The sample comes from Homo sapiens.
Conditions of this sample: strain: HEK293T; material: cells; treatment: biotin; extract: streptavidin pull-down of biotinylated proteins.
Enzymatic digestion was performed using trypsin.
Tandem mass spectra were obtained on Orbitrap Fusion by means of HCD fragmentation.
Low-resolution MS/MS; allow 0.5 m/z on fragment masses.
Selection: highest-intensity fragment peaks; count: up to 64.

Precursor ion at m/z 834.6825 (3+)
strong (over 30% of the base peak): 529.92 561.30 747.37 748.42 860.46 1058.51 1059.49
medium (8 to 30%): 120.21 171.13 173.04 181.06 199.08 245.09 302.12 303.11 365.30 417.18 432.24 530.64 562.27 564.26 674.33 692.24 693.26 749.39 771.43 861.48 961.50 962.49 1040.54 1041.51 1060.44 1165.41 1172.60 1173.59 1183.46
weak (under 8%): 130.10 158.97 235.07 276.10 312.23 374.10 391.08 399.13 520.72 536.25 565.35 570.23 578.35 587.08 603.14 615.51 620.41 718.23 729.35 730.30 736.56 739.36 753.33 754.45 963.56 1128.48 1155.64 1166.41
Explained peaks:
303.11 y2 +QR
432.24 y3 +E
561.30 y4 +E
747.37 y5 +W
374.10 y5^2
860.46 y6 +L
961.50 y7 +T
1058.51 y8 +P
529.92 y8^2
1172.60 y9 +N
173.04 b2 +GD
302.12 b3 +E
417.18 b4 +D
564.26 b5 +F
692.24 b6 +Q
1183.46 b11
771.43 b14^2 +FNP
729.35 y5-H2O
1040.54 y8-H2O
1041.51 y8-NH3
399.13 b4-H2O
674.33 b6-H2O
536.25 a5
1165.41 b11-H2O or y19^2
120.21 imm. F
158.97 imm. W
562.27 y4 13C
565.35 b5 13C
693.26 b6 13C
748.42 y5 13C
962.49 y7 13C
1059.49 y8 13C
1173.59 y9 13C
Top candidate: GDEDFQSDSDSFNPTLWEEQR (confidence 99%)
PTMs: none
Theoretical neutral mass: 2501.0255 Da
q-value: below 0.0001
Protein: Leucine-rich repeat-containing protein 7 (LRRC7, Q96NW7)
Residues: 433-453
Taxon: Homo sapiens
Precursor neutral mass: 2501.026 Da